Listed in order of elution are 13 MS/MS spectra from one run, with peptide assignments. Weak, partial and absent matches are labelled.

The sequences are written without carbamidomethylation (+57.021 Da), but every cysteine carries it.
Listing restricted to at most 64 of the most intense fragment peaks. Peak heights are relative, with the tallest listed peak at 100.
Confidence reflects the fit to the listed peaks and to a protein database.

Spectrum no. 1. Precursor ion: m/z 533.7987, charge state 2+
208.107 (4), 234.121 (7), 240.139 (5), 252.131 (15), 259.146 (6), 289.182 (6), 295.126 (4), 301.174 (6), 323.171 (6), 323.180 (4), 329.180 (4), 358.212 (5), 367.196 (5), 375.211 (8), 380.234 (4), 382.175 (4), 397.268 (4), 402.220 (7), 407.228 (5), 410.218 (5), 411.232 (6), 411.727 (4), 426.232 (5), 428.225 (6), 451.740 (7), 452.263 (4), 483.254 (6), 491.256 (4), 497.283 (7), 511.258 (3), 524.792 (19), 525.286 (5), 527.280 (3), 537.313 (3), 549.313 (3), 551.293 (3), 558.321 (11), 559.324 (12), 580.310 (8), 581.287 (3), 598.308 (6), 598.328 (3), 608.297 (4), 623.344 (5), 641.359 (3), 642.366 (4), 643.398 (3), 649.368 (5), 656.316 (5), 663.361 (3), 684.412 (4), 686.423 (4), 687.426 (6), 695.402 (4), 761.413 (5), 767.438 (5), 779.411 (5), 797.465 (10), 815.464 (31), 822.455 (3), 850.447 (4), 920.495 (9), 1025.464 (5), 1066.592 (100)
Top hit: T(-h2o)PAEKPATAAK
Confidence in the match: 85%
Could also be: none in contention
Modifications: dehydration on T1
Molecular formula: C47H79N13O15
Monoisotopic mass: 1065.5819 Da
Precursor error: +0.9 ppm
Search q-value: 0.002
Order not fixed by the main ion series: T1-A3, P6-T8
Identified fragments: 234.121: b3-H2O, 252.131: b3, 289.182: y3, 329.180: internal-AEK, 426.232: internal-PAEK, 451.740: b10-H2O^2, 491.256: b5-H2O, 524.792: p-H2O^2, 525.286: p-NH3^2, 558.321: y6, 686.423: y7, 797.465: y8-H2O, 815.464: y8, 920.495: b10, 1066.592: p

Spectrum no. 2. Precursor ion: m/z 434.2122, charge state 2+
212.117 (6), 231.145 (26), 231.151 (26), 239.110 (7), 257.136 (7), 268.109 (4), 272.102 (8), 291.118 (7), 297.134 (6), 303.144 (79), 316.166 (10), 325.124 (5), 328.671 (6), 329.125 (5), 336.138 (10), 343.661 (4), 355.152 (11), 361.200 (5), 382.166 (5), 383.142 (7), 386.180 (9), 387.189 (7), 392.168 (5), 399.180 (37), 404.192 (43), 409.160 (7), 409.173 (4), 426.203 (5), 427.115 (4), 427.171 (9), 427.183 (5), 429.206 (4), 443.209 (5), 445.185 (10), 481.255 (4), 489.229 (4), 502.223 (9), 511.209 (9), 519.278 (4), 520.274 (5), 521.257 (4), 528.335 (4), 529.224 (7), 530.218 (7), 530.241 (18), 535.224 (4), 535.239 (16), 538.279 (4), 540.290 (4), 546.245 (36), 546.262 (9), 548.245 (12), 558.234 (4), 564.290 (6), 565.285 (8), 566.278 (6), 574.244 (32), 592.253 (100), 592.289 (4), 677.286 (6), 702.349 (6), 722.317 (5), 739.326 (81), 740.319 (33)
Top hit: KFGMTHF
Confidence in the match: 99%
Could also be: none in contention
Modifications: none
Molecular formula: C41H58N10O9S
Monoisotopic mass: 866.4109 Da
Precursor error: -1.2 ppm
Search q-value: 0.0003
Specificity: one end was not made by the enzyme
Order not fixed by the main ion series: none
Identified fragments: 303.144: y2, 316.166: b3-NH3, 336.138: internal-FGM, 386.180: y3-H2O, 404.192: y3, 535.239: y4, 548.245: b5-NH3, 565.285: b5, 574.244: y5-H2O, 592.253: y5, 702.349: b6, 739.326: y6

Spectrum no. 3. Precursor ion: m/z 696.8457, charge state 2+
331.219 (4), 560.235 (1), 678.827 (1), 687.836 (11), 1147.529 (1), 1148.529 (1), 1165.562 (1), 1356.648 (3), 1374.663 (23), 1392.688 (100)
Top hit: QVGYELEQDRR
Confidence in the match: 60%
Could also be: none in contention
Identified fragments: 331.219: y2, 560.235: b5-NH3, 687.836: p-H2O^2, 1147.529: y9-H2O, 1148.529: y9-NH3, 1165.562: y9, 1392.688: p

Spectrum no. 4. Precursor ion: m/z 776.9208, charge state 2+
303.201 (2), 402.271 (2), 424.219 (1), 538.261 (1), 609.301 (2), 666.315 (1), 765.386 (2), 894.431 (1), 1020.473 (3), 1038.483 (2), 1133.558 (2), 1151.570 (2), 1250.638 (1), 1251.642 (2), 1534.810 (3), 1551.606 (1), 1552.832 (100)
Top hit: QIAE(-h2o)NAGVEGSIVVGK
Confidence in the match: 45%
Could also be: QIAENAGVEGS(-h2o)IVVGK 20%; QIAENAGVE(-h2o)GSIVVGK 15%
Positional isomers that this scan does not fully resolve.
Identified fragments (first sequence): 303.201: y3, 402.271: y4, 424.219: b4, 538.261: b5, 609.301: b6, 666.315: b7, 765.386: b8, 894.431: b9, 1020.473: b11-H2O, 1038.483: b11, 1133.558: b12-H2O, 1151.570: b12, 1250.638: b13, 1251.642: b13 iso1, 1552.832: p

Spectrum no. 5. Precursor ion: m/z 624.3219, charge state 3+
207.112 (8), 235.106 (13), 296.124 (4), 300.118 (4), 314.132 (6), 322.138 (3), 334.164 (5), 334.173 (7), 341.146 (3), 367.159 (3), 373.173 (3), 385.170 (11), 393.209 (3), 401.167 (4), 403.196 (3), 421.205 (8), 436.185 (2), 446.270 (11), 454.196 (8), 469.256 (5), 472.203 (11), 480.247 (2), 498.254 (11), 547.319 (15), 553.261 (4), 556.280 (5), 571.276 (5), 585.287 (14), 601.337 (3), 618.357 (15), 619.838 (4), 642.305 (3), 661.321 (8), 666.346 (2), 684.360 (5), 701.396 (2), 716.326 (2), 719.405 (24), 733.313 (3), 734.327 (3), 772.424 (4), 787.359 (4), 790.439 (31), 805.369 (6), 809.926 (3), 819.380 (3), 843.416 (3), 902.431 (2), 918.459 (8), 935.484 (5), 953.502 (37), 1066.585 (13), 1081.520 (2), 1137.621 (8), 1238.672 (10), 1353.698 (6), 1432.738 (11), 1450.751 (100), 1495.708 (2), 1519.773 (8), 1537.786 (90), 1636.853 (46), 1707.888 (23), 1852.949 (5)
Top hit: YAVSPDTAIYATATGNKK
Confidence in the match: 99%
Could also be: none in contention
Modifications: none
Molecular formula: C83H131N21O28
Monoisotopic mass: 1869.9472 Da
Precursor error: -1.8 ppm
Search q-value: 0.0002
Specificity: one end was not made by the enzyme
Order not fixed by the main ion series: G15-K18
Identified fragments: 207.112: a2, 235.106: b2, 296.124: internal-PDT-H2O, 300.118: internal-SPD, 314.132: internal-PDT, 334.173: b3, 385.170: internal-PDTA, 401.167: internal-SPDT, 403.196: b4-H2O, 421.205: b4, 446.270: y4, 498.254: internal-PDTAI, 547.319: y5, 618.357: y6, 619.838: y12^2, 661.321: internal-PDTAIY, 701.396: y7-H2O, 716.326: b7-H2O, 719.405: y7, 734.327: b7, 772.424: y8-H2O, 787.359: b8-H2O, 790.439: y8, 805.369: b8, 809.926: y16-H2O^2, 918.459: b9, 935.484: y9-H2O, 953.502: y9, 1066.585: y10, 1081.520: b10, 1137.621: y11, 1238.672: y12, 1353.698: y13, 1432.738: y14-H2O, 1450.751: y14, 1519.773: y15-H2O, 1537.786: y15, 1636.853: y16, 1707.888: y17

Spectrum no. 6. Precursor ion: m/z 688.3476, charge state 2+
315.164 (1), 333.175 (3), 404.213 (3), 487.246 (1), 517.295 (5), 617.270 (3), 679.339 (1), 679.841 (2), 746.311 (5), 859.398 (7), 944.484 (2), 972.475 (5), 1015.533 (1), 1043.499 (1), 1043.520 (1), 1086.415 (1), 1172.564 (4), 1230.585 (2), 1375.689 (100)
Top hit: VMRDDEIIAEGK
Confidence in the match: 99%
Could also be: none in contention
Modifications: none
Molecular formula: C57H98N16O21S
Monoisotopic mass: 1374.6813 Da
Precursor error: -0.5 ppm
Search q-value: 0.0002
Specificity: one end was not made by the enzyme
Order not fixed by the main ion series: V1-D5, G11-K12
Identified fragments: 315.164: y3-H2O, 333.175: y3, 404.213: y4, 517.295: y5, 617.270: b5, 679.339: p-H2O^2, 679.841: p-NH3^2, 746.311: b6, 859.398: b7, 944.484: a8, 972.475: b8, 1043.520: b9, 1172.564: b10, 1375.689: p

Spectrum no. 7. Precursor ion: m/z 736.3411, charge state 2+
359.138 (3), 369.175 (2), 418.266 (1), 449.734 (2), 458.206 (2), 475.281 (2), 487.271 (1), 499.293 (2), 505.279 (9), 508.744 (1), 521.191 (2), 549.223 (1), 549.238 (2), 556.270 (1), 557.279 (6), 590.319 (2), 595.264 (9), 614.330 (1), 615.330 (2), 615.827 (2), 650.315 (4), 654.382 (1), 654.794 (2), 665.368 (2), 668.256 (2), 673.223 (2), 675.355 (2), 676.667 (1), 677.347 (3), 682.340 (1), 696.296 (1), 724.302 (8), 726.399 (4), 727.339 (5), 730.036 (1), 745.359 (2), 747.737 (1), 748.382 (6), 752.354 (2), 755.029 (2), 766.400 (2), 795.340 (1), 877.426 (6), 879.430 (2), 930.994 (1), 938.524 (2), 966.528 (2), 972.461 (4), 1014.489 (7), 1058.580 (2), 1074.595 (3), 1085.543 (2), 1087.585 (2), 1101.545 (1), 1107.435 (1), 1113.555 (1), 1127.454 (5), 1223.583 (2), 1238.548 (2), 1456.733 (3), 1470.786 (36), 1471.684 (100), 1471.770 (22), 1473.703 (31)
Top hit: GDWVHEASDGAISK
Confidence in the match: 99%
Could also be: none in contention
Modifications: none
Molecular formula: C63H94N18O23
Monoisotopic mass: 1470.6739 Da
Precursor error: -4.3 ppm
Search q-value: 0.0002
Specificity: one end was not made by the enzyme
Order not fixed by the main ion series: G1-D2, A11-I12, S13-K14
Identified fragments: 359.138: b3, 418.266: y4, 458.206: b4, 475.281: y5, 557.279: y11^2, 590.319: y6, 595.264: b5, 650.315: y12^2, 677.347: y7, 724.302: b6, 727.339: p-H2O^2, 748.382: y8, 795.340: b7, 877.426: y9, 1014.489: y10, 1107.435: b11-H2O, 1113.555: y11, 1238.548: b12, 1471.684: p

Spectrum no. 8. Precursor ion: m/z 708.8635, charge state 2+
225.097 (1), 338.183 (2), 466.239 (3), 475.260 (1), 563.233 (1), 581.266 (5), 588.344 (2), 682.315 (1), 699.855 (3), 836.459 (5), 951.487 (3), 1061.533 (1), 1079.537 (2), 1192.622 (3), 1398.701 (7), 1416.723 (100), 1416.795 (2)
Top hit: unidentified

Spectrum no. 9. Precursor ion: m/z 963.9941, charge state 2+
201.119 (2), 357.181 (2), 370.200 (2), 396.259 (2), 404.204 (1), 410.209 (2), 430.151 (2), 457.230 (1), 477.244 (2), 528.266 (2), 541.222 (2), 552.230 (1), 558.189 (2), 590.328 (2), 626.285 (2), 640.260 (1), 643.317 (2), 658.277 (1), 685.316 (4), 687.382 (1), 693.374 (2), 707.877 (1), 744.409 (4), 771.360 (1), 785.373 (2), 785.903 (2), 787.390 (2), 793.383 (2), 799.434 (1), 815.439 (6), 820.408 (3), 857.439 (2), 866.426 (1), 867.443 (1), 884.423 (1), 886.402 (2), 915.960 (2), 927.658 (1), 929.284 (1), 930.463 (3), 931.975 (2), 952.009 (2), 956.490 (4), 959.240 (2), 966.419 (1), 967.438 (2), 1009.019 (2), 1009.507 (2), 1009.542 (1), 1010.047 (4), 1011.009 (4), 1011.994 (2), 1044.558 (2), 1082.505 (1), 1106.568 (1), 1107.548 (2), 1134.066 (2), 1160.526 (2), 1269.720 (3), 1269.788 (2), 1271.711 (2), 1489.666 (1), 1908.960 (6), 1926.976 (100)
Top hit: EVQADDLILDAGPESAKR
Confidence in the match: 90%
Could also be: none in contention
Modifications: none
Molecular formula: C81H135N23O31
Monoisotopic mass: 1925.9694 Da
Precursor error: +2.2 ppm
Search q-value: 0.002
Specificity: one end was not made by the enzyme
Order not fixed by the main ion series: E1-Q3, A4-D6, E14-R18
Identified fragments: 357.181: b3, 410.209: b4-H2O, 457.230: y9-NH3^2, 590.328: y5, 640.260: b6-H2O, 658.277: b6, 687.382: y6, 744.409: y7, 771.360: b7, 785.903: y15^2, 815.439: y8, 866.426: b8-H2O, 884.423: b8, 930.463: y9, 1269.720: y12, 1926.976: p

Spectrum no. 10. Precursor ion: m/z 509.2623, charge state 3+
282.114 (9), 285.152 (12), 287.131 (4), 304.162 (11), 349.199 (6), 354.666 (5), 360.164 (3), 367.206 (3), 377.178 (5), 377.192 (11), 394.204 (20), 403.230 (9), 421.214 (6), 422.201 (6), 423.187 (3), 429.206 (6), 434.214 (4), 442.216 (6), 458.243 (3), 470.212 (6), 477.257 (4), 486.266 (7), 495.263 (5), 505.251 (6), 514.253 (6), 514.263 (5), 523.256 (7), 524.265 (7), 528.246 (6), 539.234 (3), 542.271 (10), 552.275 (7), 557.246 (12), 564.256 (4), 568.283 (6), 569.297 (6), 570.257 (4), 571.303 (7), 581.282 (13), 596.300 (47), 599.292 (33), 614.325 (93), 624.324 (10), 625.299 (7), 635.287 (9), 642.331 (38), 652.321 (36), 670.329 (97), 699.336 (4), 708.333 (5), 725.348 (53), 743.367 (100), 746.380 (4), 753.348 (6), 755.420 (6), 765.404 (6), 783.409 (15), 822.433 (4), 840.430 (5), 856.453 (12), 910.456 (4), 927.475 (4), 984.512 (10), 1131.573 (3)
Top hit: GHSIFGAIEQT(-h2o)VER
Confidence in the match: 90%
Could also be: none in contention
Modifications: dehydration on T11
Molecular formula: C67H104N20O21
Monoisotopic mass: 1524.7685 Da
Precursor error: -2.2 ppm
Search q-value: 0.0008
Order not fixed by the main ion series: G1-S3, E13-R14
Identified fragments: 282.114: b3, 287.131: y2-NH3, 304.162: y2, 377.192: b4-H2O, 403.230: y3, 486.266: y4, 524.265: b5-H2O, 542.271: b5, 581.282: b6-H2O, 599.292: b6, 614.325: y5, 642.331: a7, 652.321: b7-H2O, 670.329: b7, 725.348: y6-H2O, 743.367: y6, 755.420: a8, 765.404: b8-H2O, 783.409: b8, 856.453: y7, 910.456: y8-NH3, 927.475: y8, 984.512: y9, 1131.573: y10

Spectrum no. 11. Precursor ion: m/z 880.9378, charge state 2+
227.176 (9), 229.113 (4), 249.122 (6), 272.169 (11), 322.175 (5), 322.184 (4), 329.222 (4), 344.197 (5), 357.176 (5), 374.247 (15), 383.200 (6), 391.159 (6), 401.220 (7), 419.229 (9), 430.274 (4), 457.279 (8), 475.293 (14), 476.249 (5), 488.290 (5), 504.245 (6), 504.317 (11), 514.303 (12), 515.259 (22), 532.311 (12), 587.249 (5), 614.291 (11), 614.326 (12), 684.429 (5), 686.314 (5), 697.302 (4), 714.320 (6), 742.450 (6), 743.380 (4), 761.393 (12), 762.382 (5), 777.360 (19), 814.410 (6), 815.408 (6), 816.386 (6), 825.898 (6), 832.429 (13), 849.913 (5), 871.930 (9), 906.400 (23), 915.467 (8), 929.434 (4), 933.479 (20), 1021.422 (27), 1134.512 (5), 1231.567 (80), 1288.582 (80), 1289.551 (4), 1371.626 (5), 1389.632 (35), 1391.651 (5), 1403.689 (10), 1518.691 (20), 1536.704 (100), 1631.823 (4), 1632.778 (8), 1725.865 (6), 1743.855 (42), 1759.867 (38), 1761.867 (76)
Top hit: GAIDFNN(-nh3)LTAFVNEPR
Confidence in the match: 35%
Could also be: GAIDFN(-nh3)NLTAFVNEPR 35%
Positional isomers that this scan does not fully resolve.
Identified fragments (first sequence): 272.169: y2, 357.176: b4, 383.200: y3-H2O, 476.249: a5, 504.245: b5, 515.259: y4, 614.326: y5, 697.302: b7-H2O, 743.380: y6-H2O, 761.393: y6, 814.410: y7-H2O, 815.408: y7-NH3, 832.429: y7, 871.930: p-H2O^2, 915.467: y8-H2O, 929.434: b9, 933.479: y8, 1632.778: y14

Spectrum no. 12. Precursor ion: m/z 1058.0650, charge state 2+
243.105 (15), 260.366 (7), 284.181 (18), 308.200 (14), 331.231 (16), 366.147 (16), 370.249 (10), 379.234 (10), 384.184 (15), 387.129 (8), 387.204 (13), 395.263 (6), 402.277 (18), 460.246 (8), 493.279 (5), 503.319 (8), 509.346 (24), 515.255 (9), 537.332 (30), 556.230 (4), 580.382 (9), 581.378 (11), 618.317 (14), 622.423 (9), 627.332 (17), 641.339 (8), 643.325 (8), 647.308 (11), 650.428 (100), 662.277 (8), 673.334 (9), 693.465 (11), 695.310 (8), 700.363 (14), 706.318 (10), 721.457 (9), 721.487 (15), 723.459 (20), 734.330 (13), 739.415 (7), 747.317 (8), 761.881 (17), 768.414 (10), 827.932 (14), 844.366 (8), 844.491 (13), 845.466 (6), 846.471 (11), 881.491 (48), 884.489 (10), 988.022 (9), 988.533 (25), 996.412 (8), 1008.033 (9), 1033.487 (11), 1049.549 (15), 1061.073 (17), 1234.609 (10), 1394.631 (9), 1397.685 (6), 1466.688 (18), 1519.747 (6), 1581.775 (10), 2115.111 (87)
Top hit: AAPALLIACPEYN(deam)GGLTAALK
Confidence in the match: 55%
Could also be: none in contention
Identified fragments: 331.231: y3, 387.129: internal-CPE, 395.263: internal-PALL, 402.277: y4, 503.319: y5, 509.346: a6, 537.332: b6, 622.423: a7, 650.428: b7, 693.465: a8, 721.457: b8, 845.466: y9, 881.491: b9, 1049.549: p-NH3^2, 1234.609: y12, 2115.111: p

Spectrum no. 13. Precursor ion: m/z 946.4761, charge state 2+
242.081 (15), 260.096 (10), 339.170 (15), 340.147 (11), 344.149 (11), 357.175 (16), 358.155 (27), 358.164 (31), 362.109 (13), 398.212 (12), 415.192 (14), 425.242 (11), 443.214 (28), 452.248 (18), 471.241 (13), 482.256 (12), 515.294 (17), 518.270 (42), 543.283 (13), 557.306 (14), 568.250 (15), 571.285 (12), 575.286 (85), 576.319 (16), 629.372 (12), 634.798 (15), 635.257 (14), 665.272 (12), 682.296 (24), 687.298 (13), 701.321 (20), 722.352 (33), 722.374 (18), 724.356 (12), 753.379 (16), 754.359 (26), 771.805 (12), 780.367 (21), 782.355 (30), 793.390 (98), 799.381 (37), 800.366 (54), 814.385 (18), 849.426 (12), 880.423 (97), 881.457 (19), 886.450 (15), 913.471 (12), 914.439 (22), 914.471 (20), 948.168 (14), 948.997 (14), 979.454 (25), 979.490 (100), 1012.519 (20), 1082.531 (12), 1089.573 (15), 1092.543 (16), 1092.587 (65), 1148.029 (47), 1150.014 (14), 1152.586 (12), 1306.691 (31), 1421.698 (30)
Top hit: EQVIDDVIVSAFGSAGQR picked at isotope +1
Confidence in the match: 55%
Could also be: EQ(deam)VIDDVIVSAFGSAGQR 35%
Deamidation and a 13C precursor both add about 1 Da.
Identified fragments (first sequence): 339.170: b3-H2O, 340.147: b3-NH3, 357.175: b3, 443.214: internal-VIDD, 452.248: b4-H2O, 518.270: y5, 575.286: y6, 682.296: b6-H2O, 722.352: y7, 782.355: b7-NH3, 793.390: y8, 799.381: b7, 880.423: y9, 881.457: y17^2, 979.490: y10, 1092.587: y11, 1152.586: b11-NH3, 1421.698: y14

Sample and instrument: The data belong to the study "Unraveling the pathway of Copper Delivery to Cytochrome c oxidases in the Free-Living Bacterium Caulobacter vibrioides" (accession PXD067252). Sample: Caulobacter vibrioides NA1000. Recorded for this sample: strain: NA1000; material: whole cells. The protease used was trypsin. These spectra were measured on timsTOF Pro.